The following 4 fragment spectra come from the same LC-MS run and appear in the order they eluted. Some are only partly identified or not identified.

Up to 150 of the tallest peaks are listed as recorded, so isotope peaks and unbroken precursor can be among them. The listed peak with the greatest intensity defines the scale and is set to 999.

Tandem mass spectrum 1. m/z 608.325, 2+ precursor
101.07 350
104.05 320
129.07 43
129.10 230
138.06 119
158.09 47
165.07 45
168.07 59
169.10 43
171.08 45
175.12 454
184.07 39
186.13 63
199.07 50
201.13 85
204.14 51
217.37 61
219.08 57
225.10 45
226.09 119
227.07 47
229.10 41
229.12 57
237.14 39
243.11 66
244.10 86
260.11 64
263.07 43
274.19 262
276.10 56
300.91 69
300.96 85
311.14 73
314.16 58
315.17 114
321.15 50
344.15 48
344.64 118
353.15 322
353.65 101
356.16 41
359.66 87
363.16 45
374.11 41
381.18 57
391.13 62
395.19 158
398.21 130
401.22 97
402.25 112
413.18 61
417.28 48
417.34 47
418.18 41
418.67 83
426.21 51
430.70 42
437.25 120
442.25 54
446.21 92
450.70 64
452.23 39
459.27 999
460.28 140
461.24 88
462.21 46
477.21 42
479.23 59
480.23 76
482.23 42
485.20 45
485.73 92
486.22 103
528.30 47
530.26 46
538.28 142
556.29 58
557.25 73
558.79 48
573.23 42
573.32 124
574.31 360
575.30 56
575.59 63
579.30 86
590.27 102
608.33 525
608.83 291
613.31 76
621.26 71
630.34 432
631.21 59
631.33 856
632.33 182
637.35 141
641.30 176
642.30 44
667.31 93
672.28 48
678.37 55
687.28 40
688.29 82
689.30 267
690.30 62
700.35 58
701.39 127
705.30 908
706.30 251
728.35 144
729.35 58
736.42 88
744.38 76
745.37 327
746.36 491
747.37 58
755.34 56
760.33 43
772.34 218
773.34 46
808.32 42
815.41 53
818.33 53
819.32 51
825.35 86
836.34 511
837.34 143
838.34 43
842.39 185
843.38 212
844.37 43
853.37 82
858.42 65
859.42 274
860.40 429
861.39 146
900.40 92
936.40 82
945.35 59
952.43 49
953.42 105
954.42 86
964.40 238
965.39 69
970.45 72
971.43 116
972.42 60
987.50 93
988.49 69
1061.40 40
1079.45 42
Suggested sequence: VGADHVVHPER
Posterior probability: 90%
Source protein: TrkA family potassium uptake protein (RAK27_16575, A0AAW9K6M1); Residues: 112-122; Organism: Carnobacterium maltaromaticum; Measured neutral mass: 1214.635 Da
Peak identities: 129.10 a2 | 158.09 y1-NH3 | 175.12 y1 | 401.22 y3 | 437.25 y7 2+ | 452.23 a5 | 462.21 b5-H2O | 480.23 b5 | 538.28 y4 | 558.79 y10 2+ | 579.30 b6 | 608.33 prec 2+ | 608.83 prec 2+ M+1 | 637.35 y5 | 678.37 b7 | 736.42 y6

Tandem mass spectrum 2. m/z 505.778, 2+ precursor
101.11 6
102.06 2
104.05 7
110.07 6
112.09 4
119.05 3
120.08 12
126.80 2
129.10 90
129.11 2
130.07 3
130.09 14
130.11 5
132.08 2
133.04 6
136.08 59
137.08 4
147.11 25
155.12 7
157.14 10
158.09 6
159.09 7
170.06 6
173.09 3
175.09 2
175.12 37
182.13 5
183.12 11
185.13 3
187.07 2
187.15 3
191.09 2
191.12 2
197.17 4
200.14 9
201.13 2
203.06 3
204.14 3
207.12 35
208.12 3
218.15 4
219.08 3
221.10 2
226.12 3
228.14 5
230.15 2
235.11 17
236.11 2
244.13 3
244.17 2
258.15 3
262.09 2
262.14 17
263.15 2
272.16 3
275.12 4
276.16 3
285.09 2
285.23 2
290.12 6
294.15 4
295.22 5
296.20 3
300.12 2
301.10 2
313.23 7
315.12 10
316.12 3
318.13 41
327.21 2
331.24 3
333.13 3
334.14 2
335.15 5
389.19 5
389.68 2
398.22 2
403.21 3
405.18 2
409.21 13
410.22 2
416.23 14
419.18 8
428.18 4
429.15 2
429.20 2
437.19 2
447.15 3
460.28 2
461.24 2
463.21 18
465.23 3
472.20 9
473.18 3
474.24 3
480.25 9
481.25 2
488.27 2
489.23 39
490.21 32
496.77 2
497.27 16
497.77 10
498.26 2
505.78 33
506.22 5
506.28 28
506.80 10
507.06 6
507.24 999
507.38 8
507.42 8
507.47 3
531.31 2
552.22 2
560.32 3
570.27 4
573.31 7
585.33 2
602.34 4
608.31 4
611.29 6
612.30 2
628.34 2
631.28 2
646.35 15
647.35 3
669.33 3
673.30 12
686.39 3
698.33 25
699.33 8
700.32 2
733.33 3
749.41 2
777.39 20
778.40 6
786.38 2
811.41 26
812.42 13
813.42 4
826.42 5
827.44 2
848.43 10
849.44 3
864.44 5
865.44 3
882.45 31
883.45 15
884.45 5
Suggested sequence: KAISMAFDK
Posterior probability: 50%
Lower-ranked matches: KALSMAFDK (50%)
Measured neutral mass: 1009.541 Da
Peak identities (first sequence): 101.11 a1 | 104.05 imm. M | 120.08 imm. F | 129.10 y1-H2O | 130.09 y1-NH3 | 147.11 y1 | 182.13 b2-H2O | 183.12 b2-NH3 | 200.14 b2 | 244.13 y2-H2O | 262.14 y2 | 263.15 y2 M+1 | 272.16 internal-AIS | 285.23 a3 | 290.12 internal-SMA | 295.22 b3-H2O | 296.20 b3-NH3 | 313.23 b3 | 334.14 internal-AFD | 403.21 internal-AISM | 409.21 y3 | 410.22 y3 M+1 | 437.19 internal-SMAF | 480.25 y4 | 481.25 y4 M+1 | 496.77 prec-H2O 2+ | 497.27 prec-NH3 2+ | 497.77 prec-NH3 2+ M+1 | 498.26 prec-NH3 2+ M+2 | 505.78 prec 2+ | 506.28 prec 2+ M+1 | 531.31 b5 | 602.34 b6 | 611.29 y5 | 612.30 y5 M+1 | 698.33 y6 | 699.33 y6 M+1 | 749.41 b7 | 811.41 y7 | 812.42 y7 M+1 | 813.42 y7 M+2 | 864.44 b8 | 865.44 b8 M+1 | 882.45 y8 | 883.45 y8 M+1 | 884.45 y8 M+2
Probably co-isolated: YAMGEEIAK, charge 2, m/z 506.25; its peaks: 218.15 y2 | 235.11 b2 | 331.24 y3 | 460.28 y4 | 552.22 b5 | 646.35 y6 | 777.39 y7 | 848.43 y8

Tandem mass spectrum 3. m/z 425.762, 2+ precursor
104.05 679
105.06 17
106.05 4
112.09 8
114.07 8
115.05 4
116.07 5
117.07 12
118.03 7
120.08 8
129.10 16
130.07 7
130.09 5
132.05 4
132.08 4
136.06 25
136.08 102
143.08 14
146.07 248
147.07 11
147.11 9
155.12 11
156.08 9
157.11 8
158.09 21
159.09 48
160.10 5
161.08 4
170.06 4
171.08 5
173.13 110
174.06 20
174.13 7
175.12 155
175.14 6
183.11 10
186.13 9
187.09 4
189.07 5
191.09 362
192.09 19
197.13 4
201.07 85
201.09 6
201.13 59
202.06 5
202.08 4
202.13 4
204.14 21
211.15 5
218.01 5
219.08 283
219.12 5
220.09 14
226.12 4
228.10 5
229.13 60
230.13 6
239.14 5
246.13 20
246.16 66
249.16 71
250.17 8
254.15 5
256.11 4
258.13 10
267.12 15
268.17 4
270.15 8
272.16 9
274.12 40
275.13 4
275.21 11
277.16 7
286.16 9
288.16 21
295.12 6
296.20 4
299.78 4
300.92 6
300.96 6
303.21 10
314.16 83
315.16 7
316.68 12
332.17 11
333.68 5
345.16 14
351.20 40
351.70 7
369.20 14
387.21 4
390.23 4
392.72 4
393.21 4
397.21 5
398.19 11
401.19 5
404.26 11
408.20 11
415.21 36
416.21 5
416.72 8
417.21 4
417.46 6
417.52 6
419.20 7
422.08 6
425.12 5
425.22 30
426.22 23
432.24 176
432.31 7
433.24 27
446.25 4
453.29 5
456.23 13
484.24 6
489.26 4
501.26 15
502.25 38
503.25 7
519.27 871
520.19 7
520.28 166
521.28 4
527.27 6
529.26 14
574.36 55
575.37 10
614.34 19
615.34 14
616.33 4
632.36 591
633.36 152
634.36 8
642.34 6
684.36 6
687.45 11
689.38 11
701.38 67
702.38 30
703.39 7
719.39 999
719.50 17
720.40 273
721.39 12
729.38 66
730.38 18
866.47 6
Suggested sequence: YLGITVGK
Posterior probability: 90%
Source protein: Probable DNA-directed RNA polymerase subunit delta (rpoE, A0AAW9JTI0); Residues: 43-50; Organism: Carnobacterium maltaromaticum; Measured neutral mass: 849.509 Da
Peak identities: 129.10 y1-H2O | 130.09 y1-NH3 | 136.08 imm. Y | 147.11 y1 | 186.13 y2-H2O | 204.14 y2 | 249.16 a2 | 250.17 a2 M+1 | 277.16 b2 | 303.21 y3 | 404.26 y4 | 574.36 y6 | 575.37 y6 M+1 | 687.45 y7
Probably co-isolated: MSISWAR, charge 2, m/z 425.72; its peaks: 175.12 y1 | 219.08 b2 | 246.16 y2 | 332.17 b3 | 419.20 b4 | 432.24 y3 | 519.27 y4 | 632.36 y5 | 719.39 y6

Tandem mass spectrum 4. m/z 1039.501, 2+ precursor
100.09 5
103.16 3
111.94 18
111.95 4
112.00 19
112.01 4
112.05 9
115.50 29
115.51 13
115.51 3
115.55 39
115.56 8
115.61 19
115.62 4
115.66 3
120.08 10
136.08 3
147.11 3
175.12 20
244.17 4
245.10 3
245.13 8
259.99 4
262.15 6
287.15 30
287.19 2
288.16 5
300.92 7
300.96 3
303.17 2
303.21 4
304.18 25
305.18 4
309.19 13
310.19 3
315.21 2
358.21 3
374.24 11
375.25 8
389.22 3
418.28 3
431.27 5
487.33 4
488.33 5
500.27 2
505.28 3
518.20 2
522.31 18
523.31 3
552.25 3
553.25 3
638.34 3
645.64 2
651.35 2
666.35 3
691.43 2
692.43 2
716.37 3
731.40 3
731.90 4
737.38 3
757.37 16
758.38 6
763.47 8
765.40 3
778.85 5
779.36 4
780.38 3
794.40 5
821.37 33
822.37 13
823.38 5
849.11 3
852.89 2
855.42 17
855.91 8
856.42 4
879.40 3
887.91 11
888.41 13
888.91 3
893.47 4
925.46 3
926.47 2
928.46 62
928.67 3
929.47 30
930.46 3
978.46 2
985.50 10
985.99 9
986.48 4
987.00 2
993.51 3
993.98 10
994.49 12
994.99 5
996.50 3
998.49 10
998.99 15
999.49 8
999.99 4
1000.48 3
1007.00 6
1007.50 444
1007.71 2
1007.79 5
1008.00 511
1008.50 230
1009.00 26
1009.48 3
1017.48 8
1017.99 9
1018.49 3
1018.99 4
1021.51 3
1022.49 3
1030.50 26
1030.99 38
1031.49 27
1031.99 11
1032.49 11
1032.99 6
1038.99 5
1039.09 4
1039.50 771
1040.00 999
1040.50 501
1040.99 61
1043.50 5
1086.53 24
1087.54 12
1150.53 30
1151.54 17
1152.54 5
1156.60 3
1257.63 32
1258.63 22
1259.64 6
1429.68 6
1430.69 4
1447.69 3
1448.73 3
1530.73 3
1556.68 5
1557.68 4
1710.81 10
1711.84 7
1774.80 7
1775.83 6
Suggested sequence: FRPM(ox)TGDTLDYNEFISR
Posterior probability: 99%
Source protein: Formate acetyltransferase (pflB, A0AAW9KBM5); Residues: 451-467; Organism: Carnobacterium maltaromaticum; Measured neutral mass: 2076.987 Da
Peak identities: 120.08 imm. F | 136.08 imm. Y | 175.12 y1 | 245.13 y2-NH3 | 262.15 y2 | 287.15 b2-NH3 | 288.16 b2-NH3 M+1 | 304.18 b2 | 305.18 b2 M+1 | 358.21 y3-NH3 | 505.28 y4-NH3 | 518.20 internal-PM(ox)TGD | 522.31 y4 | 523.31 y4 M+1 | 651.35 y5 | 757.37 b7-CH4SO | 765.40 y6 | 778.85 b13 2+ | 821.37 b7 | 822.37 b7 M+1 | 823.38 b7 M+2 | 855.91 y15-CH4SO 2+ | 856.42 y15-CH4SO 2+ M+1 | 879.40 y15-NH3 2+ | 887.91 y15 2+ | 888.41 y15 2+ M+1 | 888.91 y15 2+ M+2 | 928.46 y7 | 929.47 y7 M+1 | 1007.50 prec-CH4SO 2+ | 1008.00 prec-CH4SO 2+ M+1 | 1008.50 prec-CH4SO 2+ M+2 | 1009.00 prec-CH4SO 2+ M+3 | 1030.50 prec-H2O 2+ | 1030.99 prec-NH3 2+ | 1031.49 prec-NH3 2+ M+1 | 1031.99 prec-NH3 2+ M+2 | 1032.49 prec-NH3 2+ M+3 | 1039.50 prec 2+ | 1040.00 prec 2+ M+1 | 1040.50 prec 2+ M+2 | 1043.50 y8 | 1086.53 b10-CH4SO | 1087.54 b10-CH4SO M+1 | 1150.53 b10 | 1151.54 b10 M+1 | 1152.54 b10 M+2 | 1257.63 y10 | 1258.63 y10 M+1 | 1259.64 y10 M+2 | 1429.68 y12 | 1430.69 y12 M+1 | 1530.73 y13 | 1556.68 b13 | 1557.68 b13 M+1 | 1710.81 y15-CH4SO | 1774.80 y15

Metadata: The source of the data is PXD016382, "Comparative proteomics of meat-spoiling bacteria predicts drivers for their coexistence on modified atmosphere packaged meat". Sample details: material: bacterial cells; medium: meat simulation medium; time: exponential growth phase. Protease for the digest: trypsin. Measured on Q Exactive HF-X (HCD).